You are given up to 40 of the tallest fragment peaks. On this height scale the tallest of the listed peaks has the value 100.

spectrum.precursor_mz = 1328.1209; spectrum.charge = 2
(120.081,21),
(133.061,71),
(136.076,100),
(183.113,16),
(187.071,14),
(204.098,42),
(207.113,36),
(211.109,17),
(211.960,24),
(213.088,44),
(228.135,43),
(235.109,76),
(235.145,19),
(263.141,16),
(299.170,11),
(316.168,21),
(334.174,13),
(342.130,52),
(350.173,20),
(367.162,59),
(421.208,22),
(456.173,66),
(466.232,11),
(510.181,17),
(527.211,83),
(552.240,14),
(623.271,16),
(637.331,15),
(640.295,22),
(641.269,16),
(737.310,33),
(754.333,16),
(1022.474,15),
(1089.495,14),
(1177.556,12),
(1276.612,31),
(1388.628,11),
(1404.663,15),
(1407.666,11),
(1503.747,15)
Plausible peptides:
1) LNPDENAIETAVHVMTGYFSVYAN - highly likely
Molecular formula: C118H175N29O39S
Calculated monoisotopic mass: 2654.2323 Da
Precursor error: -1.9 ppm
Bond coverage: 9 of 23
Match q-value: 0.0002
Stretches of unproven order: L1-N2, P3-A7, I8-V12, M15-S20
Annotated peaks: immonium F = 120.081; y1 = 133.061; immonium Y = 136.076; y2-NH3 = 187.071; y2 = 204.098; int. FS-CO = 207.113; b2-NH3 = 211.109; int. PD = 213.088; b2 = 228.135; int. FS = 235.109; int. VY-CO = 235.145; int. VY = 263.141; int. NAI = 299.170; int. FSV-H2O = 316.168; int. FSV = 334.174; int. PDE = 342.130; int. SVY = 350.173; y3 = 367.162; int. SVYA = 421.208; int. NPDE = 456.173; y4 = 466.232; int. PDENA = 527.211; int. PDENAI = 640.295; b7-NH3 = 737.310; b7 = 754.333; y12 = 1388.628; b13 = 1404.663; b14 = 1503.747

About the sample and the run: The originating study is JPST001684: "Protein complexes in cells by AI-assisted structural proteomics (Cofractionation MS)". Sample origin: Bacillus subtilis subsp. subtilis str. 168. Conditions of this sample: strain: 168. Proteins were subjected to digestion with trypsin. The mass spectrometer used for acquisition was Q Exactive.